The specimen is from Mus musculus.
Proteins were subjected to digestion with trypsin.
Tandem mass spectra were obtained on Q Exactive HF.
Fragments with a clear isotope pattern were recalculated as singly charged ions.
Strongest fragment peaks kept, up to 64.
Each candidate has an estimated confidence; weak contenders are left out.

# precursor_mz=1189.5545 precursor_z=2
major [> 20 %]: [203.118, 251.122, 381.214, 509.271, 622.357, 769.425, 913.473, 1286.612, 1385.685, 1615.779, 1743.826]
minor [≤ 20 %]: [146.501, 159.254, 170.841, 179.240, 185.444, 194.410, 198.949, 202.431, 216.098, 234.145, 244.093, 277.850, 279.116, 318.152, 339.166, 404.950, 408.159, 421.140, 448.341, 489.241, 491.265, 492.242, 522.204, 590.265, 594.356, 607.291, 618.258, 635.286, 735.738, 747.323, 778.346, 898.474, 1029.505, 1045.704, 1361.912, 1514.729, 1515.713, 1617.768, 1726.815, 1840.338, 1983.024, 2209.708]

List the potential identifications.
{"FMENLQTEVQEMEFLQFSK": "very high, 99%"}

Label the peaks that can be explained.
216.098 int EN-CO; 234.145 y2; 244.093 int EN; 251.122 a2; 279.116 b2; 381.214 y3; 408.159 b3; 491.265 y4-H2O; 492.242 y4-NH3; 509.271 y4; 522.204 b4; 607.291 a5; 618.258 b5-NH3; 622.357 y5; 635.286 b5; 769.425 y6; 898.474 y7; 1029.505 y8; 1286.612 y10; 1385.685 y11; 1514.729 y12; 1615.779 y13; 1726.815 y14-NH3; 1743.826 y14

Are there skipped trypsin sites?
No missed sites.

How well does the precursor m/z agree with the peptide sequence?
We calculate m/z 1189.5558, so the error is -1.1 ppm.

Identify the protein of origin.
Calcium uptake protein 2, mitochondrial (Micu2, Q8CD10), residues 252 to 270.